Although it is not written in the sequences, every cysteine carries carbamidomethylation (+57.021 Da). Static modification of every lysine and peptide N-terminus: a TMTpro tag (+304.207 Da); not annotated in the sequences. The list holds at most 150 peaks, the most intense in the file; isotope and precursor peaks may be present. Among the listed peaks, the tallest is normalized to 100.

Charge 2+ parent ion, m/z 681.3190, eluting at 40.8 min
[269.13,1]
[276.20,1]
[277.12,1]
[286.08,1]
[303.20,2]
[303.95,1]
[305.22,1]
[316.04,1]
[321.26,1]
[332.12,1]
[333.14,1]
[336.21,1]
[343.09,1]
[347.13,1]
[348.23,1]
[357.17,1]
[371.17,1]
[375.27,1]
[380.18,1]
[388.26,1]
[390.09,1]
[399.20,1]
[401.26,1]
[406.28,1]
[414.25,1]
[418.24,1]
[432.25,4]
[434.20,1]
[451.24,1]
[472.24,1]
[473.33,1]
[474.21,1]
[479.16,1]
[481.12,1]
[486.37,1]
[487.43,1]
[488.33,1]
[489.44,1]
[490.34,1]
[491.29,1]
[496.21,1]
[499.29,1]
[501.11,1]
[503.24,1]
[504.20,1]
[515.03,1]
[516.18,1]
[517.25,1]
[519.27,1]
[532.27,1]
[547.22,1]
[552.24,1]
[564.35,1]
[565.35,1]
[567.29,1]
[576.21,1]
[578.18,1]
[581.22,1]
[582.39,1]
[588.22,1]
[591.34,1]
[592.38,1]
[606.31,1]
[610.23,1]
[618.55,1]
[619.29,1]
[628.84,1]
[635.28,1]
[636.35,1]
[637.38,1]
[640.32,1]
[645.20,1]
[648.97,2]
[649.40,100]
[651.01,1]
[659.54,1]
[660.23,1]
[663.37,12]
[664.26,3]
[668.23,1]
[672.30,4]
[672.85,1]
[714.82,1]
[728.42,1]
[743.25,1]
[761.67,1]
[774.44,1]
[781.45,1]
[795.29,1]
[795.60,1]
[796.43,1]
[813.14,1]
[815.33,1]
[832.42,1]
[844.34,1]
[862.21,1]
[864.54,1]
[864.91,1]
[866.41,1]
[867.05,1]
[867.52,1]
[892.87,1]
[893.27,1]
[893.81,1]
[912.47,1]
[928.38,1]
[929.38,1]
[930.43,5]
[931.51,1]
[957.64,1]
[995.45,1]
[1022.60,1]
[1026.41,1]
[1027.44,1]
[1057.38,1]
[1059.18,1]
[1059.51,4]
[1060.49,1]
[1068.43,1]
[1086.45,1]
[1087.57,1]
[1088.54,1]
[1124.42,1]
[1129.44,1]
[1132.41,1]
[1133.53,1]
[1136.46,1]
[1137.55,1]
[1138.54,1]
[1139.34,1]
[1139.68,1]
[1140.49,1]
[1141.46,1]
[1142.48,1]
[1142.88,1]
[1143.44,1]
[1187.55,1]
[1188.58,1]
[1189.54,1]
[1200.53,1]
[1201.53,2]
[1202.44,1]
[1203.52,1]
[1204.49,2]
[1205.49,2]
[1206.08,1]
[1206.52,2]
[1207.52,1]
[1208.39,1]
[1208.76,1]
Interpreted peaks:
m/z 303.20: y2
m/z 432.25: y3
m/z 672.30: prec-H2O^2
m/z 930.43: b5
m/z 931.51: b5+i
m/z 1059.51: b6
m/z 1060.49: b6+i
Interpretation: EM(ox)FSDEQR, 90%
Mods: oxidation on M2 | Monoisotopic mass: 1360.6254 Da | Error: -1.4 ppm | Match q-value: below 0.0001 | Protein match: Circadian input-output histidine kinase CikA (KY5_2675, A0A291Q895) | Location: 1086-1093 | Protein's organism: Streptomyces formicae

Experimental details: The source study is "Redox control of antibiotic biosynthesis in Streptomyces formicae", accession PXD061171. Source organism: Streptomyces formicae. Recorded for this sample: material: whole-cell biomass; medium: SFM agar; time: 5 days growth. For digestion, trypsin was used. Instrument used: Orbitrap Eclipse. Fragmentation used: CID. Fragments were measured at unit resolution, so match them within 0.5 m/z.